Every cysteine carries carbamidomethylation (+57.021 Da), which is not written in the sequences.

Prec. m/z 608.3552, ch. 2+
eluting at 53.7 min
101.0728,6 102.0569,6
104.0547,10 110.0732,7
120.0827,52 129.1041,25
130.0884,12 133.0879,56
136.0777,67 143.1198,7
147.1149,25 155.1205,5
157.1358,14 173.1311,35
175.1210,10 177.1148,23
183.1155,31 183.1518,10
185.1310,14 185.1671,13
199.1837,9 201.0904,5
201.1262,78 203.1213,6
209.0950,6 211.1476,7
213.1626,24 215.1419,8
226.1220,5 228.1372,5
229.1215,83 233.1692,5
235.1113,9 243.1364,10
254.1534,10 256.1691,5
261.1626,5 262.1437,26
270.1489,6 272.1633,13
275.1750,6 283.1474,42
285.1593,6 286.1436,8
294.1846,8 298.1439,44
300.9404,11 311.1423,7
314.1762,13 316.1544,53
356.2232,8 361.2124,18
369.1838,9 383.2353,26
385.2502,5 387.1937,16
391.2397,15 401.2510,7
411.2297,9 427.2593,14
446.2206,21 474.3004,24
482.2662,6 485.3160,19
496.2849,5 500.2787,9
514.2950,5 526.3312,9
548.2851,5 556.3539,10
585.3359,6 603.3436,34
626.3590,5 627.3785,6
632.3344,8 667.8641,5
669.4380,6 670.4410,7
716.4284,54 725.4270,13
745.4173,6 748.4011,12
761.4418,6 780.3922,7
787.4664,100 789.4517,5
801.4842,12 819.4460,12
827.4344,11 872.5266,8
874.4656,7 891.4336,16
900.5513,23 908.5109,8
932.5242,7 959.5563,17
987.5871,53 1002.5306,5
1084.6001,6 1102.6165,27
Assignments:
y1 +K	147.11
y2 +D	262.14
y3 +V	361.21
y4 +L	474.30
y5 +E	603.34
y6 +I	716.43
y7 +A	787.47
y8 +L	900.55
y9 +S	987.59
y10 +D	1102.62
b2 +LD	229.12
b3 +S	316.15
b5 +LA	500.28
y1-H2O	129.10
y1-NH3	130.09
y5-H2O	585.34
y10-H2O	1084.60
b3-H2O	298.14
b4-H2O	411.23
b5-H2O	482.27
a2	201.13
int. LA-CO	157.14
int. LA	185.13
int. LV-CO	185.17
int. LV	213.16
int. IE-CO	215.14
int. IE	243.14
int. SLA-H2O	254.15
int. SLA	272.16
int. AIE	314.18
int. IEL	356.22
int. SLAI	385.25
int. DSLA	387.19
int. LAIE	427.26
Imm-E	102.06
Peptide: LDSLAIELVDK - near certain
Modified residues: none | Elemental formula: C54H94N12O19 | Monoisotopic mass: 1214.6758 Da | Precursor mass error: +16.5 ppm | Matched intensity: 53% | Bonds covered: 10 of 10 | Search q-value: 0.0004 | From protein: GyrI-like small molecule binding domain-containing protein (CKN69_07550, A0A7Z8CZ32) | Protein's organism: Carnobacterium divergens | Observed mass: 1214.696 Da | Stretches of unproven order: none
Probable second peptide in the scan: KPIADTVVQEIEAEGVK (3+), giving b6 626.36, y6 632.33, b7 725.43, y7 745.42, y8 874.47, y9 1002.53

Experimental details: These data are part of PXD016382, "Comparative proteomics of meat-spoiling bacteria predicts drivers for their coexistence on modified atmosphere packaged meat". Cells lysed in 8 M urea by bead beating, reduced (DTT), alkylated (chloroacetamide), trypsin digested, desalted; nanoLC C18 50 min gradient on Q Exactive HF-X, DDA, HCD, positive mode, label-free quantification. Protein digestion was performed with trypsin. Spectra from Q Exactive HF-X, fragmentation method HCD.